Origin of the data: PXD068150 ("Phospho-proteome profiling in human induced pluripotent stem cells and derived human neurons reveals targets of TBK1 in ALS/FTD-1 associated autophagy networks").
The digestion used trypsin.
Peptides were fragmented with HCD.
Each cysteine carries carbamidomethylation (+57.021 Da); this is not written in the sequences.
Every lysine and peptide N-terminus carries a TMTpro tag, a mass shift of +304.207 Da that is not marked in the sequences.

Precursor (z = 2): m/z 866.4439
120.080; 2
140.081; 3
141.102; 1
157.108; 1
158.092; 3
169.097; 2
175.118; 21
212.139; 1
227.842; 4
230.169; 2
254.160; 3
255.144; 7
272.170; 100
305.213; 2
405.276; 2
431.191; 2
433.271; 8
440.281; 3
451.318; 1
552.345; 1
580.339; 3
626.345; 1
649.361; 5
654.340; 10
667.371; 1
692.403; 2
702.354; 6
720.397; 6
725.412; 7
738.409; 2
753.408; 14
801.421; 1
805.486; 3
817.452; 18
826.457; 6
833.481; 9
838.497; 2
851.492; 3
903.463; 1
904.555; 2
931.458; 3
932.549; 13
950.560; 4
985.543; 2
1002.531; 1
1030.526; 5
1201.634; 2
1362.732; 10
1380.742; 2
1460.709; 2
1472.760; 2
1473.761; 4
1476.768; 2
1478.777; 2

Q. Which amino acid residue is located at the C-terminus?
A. It is arginine (R).

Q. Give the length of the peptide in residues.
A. 12 residues.

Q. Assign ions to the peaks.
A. y1 at 175.12; y2 at 272.17; y6 at 702.35; y7 at 801.42; y9 at 985.54; b1 at 433.27; b2 at 580.34; b5 at 931.46; b6 at 1030.53; b10 at 1460.71; y1-H2O at 157.11; y1-NH3 at 158.09; y2-H2O at 254.16; y2-NH3 at 255.14; y11-H3PO4 at 1201.63; b3-H3PO4 at 649.36; b4-H3PO4 at 720.40; b5-H3PO4 at 833.48; b6-H3PO4 at 932.55; b10-H3PO4 at 1362.73; a1 at 405.28; a2 at 552.35; a5 at 903.46; a6 at 1002.53; p-H3PO4++ at 817.45; int PA-CO at 141.10; int PA at 169.10; int PAFD at 431.19; immonium F at 120.08; tag ion at 305.21

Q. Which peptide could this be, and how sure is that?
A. QFS[+79.9663]ALVPAFDPR, probability 0.99

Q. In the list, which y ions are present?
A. y1, y2, y6, y7 and y9.

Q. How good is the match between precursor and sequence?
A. By calculation the m/z is 866.4432, which means an error of +0.9 ppm.

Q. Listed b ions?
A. b1, b2, b5, b6 and b10.